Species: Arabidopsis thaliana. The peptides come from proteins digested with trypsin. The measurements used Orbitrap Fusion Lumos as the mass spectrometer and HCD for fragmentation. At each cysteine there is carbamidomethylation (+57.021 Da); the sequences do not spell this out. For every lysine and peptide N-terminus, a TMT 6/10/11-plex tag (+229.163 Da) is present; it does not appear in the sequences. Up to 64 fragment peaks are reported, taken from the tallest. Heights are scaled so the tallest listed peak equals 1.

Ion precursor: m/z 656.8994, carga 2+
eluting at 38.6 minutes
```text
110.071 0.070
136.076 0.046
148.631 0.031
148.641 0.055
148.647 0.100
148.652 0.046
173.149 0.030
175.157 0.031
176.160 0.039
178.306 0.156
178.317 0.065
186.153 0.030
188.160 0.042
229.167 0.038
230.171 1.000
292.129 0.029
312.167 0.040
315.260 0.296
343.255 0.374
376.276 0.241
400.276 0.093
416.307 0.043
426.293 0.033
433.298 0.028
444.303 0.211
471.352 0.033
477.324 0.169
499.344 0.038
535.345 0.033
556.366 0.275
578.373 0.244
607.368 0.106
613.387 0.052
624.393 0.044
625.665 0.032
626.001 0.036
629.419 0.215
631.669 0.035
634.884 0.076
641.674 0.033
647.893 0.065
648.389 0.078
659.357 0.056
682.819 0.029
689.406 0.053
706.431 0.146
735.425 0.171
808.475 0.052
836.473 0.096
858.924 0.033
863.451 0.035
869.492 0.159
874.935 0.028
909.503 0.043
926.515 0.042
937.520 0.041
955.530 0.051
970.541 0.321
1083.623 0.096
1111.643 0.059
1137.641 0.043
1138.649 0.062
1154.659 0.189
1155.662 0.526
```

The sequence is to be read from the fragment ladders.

The neutral mass calculated from the precursor m/z 656.8994 and charge 2+ is 1311.784 Da.

y series, read from the C-terminus, starting from water plus a proton (19.018):
y1 376.276: +357.258 = K(+229.16)
y2 477.324: +101.048 = T
y3 578.373: +101.049 = T
y4 706.431: +128.058 = Q
y5 869.492: +163.061 = Y
y6 970.541: +101.049 = T
End of the y ladder to MH+: 342.25 = L/I with the terminal +229.16

The b-ion series, read from the N-terminus, with a start of 1.007 (one proton):
b1 343.255: +342.248 = L/I with the terminal +229.16
b2 444.303: +101.048 = T
b3 607.368: +163.065 = Y
b4 735.425: +128.057 = Q
b5 836.473: +101.048 = T
b6 937.520: +101.047 = T
Delta mass, final b ion to full peptide (MH+ minus water): 357.26 = K(+229.16)

The match is the peptide LTYQTTK. Its calculated mass is 1311.780 Da. The steps do not tell L from I, so the letters chosen there are not shown by the ladders.

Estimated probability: 0.99
Matched peaks: {"intact tag": 230.171, "b(1)": 343.255, "y(6)": 970.541, "a(1)": 315.260, "y(3)": 578.373, "y(1)": 376.276, "b(2)": 444.303, "b(4)": 735.425, "y(2)": 477.324, "y(5)": 869.492, "y(4)": 706.431, "b(3)": 607.368, "b(5)": 836.473, "parent-NH3²⁺": 648.389, "parent-H2O²⁺": 647.893, "y(4)-NH3": 689.406, "a(5)": 808.475, "imm Y": 136.076, "a(2)": 416.307, "b(6)": 937.520, "b(2)-H2O": 426.293, "int(YQ)": 292.129}